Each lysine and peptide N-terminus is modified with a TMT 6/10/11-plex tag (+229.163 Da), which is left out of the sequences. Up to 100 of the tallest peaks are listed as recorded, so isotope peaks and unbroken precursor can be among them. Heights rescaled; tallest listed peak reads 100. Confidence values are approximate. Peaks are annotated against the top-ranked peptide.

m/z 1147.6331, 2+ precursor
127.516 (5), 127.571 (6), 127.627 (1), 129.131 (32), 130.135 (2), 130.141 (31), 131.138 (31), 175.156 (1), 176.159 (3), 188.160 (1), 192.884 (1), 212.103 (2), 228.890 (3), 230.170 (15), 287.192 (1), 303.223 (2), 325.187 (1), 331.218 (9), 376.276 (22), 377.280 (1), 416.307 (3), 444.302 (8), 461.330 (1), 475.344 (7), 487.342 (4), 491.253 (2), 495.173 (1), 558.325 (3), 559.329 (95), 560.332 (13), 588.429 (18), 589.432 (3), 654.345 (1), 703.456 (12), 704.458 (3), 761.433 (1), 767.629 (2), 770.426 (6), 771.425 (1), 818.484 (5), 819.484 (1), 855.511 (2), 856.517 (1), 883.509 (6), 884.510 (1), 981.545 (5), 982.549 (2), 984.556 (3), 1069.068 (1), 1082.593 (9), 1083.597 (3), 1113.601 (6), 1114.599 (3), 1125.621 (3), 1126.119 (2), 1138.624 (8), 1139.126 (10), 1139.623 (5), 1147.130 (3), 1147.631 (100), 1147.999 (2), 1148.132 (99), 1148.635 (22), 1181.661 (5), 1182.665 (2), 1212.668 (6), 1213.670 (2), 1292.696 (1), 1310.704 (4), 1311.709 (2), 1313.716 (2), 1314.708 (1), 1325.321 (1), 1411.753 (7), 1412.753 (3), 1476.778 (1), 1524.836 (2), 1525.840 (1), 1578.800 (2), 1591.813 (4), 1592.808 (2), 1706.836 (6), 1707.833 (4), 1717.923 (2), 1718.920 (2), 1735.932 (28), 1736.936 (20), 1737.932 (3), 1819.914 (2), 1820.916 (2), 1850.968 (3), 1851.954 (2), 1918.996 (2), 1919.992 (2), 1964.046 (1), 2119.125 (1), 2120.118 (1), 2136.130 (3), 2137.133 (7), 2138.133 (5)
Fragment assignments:
* 129.131 = tag reporter
* 130.135 = tag reporter
* 130.141 = tag reporter
* 131.138 = tag reporter
* 212.103 = int PN
* 230.170 = cleaved tag
* 303.223 = a1
* 325.187 = int PNL
* 331.218 = b1
* 376.276 = y1
* 377.280 = y1 iso1
* 416.307 = a2
* 444.302 = b2
* 475.344 = y2
* 495.173 = int TYDD
* 559.329 = b3
* 560.332 = b3 iso1
* 588.429 = y3
* 589.432 = y3 iso1
* 654.345 = int PNLTEV
* 703.456 = y4
* 704.458 = y4 iso1
* 770.426 = b5
* 771.425 = b5 iso1
* 818.484 = y5
* 819.484 = y5 iso1
* 855.511 = a6
* 856.517 = a6 iso1
* 883.509 = b6
* 884.510 = b6 iso1
* 981.545 = y6
* 982.549 = y6 iso1
* 984.556 = b7
* 1082.593 = y7
* 1083.597 = y7 iso1
* 1113.601 = b8
* 1114.599 = b8 iso1
* 1138.624 = parent-H2O²⁺
* 1139.126 = parent-H2O²⁺ iso1
* 1139.623 = parent-H2O²⁺ iso2
* 1147.631 = parent²⁺
* 1148.132 = parent²⁺ iso1
* 1148.635 = parent²⁺ iso2
* 1181.661 = y8
* 1182.665 = y8 iso1
* 1212.668 = b9
* 1213.670 = b9 iso1
* 1292.696 = y9-H2O
* 1310.704 = y9
* 1311.709 = y9 iso1
* 1313.716 = b10
* 1314.708 = b10 iso1
* 1411.753 = y10
* 1412.753 = y10 iso1
* 1476.778 = b11
* 1524.836 = y11
* 1525.840 = y11 iso1
* 1591.813 = b12
* 1592.808 = b12 iso1
* 1706.836 = b13
* 1707.833 = b13 iso1
* 1717.923 = y13-H2O
* 1718.920 = y13-H2O iso1
* 1735.932 = y13
* 1736.936 = y13 iso1
* 1737.932 = y13 iso2
* 1819.914 = b14
* 1820.916 = b14 iso1
* 1850.968 = y14
* 1918.996 = b15
* 1919.992 = b15 iso1
* 1964.046 = y15
What it could be:
1) TLDPNLTEVTYDDLVK | 99%
Monoisotopic mass: 2293.2459 Da; Mass error: +2.5 ppm; Explained intensity: 91%; Cleavages seen: 14 of 15; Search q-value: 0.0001; Order not shown by the fragments: P4-N5

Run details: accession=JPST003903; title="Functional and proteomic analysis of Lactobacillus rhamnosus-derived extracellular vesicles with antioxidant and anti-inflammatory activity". Organism: Lacticaseibacillus rhamnosus. Vesicles lysed in 8 M urea, reduced with DTT, alkylated with iodoacetamide, trypsin digested, C18 desalted, TMT 6-plex labelled and pooled; nano-LC on PepMap C18 50 cm, 180 min gradient, Orbitrap Exploris 480. Experimental condition: strain: BS-Pro-8 (KCTC 15876BP); material: bacterial vesicles (extracellular vesicles and cell-derived vesicles, pooled); method: TMT 6-plex, nano-LC C18, Orbitrap Exploris 480; tmt channels: extracellular vesicles and cell-derived vesicles. The protease used was trypsin. Fragmentation mode: HCD.